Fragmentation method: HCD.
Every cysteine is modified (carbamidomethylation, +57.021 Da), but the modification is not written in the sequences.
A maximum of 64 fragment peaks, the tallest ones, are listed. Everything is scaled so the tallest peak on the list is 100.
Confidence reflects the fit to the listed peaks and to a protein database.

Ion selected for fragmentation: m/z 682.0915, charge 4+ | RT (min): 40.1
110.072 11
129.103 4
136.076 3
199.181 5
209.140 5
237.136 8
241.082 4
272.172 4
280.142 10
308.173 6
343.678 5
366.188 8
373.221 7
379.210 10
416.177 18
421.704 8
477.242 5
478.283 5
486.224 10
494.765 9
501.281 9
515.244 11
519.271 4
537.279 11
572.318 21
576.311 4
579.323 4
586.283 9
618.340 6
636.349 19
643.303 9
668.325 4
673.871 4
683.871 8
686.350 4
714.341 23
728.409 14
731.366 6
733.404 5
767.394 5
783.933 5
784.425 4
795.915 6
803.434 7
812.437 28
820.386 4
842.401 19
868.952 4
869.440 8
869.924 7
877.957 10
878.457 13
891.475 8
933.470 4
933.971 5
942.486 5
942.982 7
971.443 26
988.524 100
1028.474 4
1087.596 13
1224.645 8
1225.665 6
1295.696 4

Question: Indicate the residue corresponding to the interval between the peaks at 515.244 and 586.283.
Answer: The difference is 71.039, which corresponds to alanine (A), residue mass 71.037.

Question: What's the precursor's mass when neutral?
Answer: 2724.337 Da, from (m/z − 1.00728) × 4.

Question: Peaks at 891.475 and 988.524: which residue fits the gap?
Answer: The gap is 97.049, which matches proline (P), residue mass 97.053.

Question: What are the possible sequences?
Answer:
#1 MFHVAGAQEMGTVAAHVPYGVAQTPR - firm, 99%

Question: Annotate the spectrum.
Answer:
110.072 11 Imm-H
129.103 4 unassigned
136.076 3 Imm-Y
199.181 5 unassigned
209.140 5 internal HV-CO
237.136 8 internal HV
241.082 4 unassigned
272.172 4 y2
280.142 10 internal AAH
308.173 6 internal HVA
343.678 5 unassigned
366.188 8 unassigned
373.221 7 y3
379.210 10 internal VAAH
416.177 18 b3
421.704 8 b8++
477.242 5 unassigned
478.283 5 unassigned
486.224 10 b9++
494.765 9 y9++
501.281 9 y4
515.244 11 b4
519.271 4 unassigned
537.279 11 unassigned
572.318 21 y5
576.311 4 unassigned
579.323 4 unassigned
586.283 9 b5
618.340 6 unassigned
636.349 19 unassigned
643.303 9 b6
668.325 4 unassigned
673.871 4 unassigned
683.871 8 y13++
686.350 4 a7
714.341 23 b7
728.409 14 y7
731.366 6 unassigned
733.404 5 y14++
767.394 5 unassigned
783.933 5 y15++
784.425 4 unassigned
795.915 6 unassigned
803.434 7 y16-H2O++
812.437 28 y16++
820.386 4 unassigned
842.401 19 b8
868.952 4 y17-H2O++
869.440 8 y17-NH3++
869.924 7 unassigned
877.957 10 y17++
878.457 13 y17++ isotope
891.475 8 y8
933.470 4 y18-H2O++
933.971 5 y18-NH3++
942.486 5 y18++
942.982 7 y18++ isotope
971.443 26 b9
988.524 100 y9
1028.474 4 unassigned
1087.596 13 y10
1224.645 8 y11
1225.665 6 unassigned
1295.696 4 y12

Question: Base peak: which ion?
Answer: You are looking at y9 at m/z 988.524, which corresponds to the last 9 residues (PYGVAQTPR), charge 1+.

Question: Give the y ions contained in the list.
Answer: y2, y3, y4, y5, y7, y8, y9, y10, y11, y12, y13, y14, y15, y16, y17 and y18.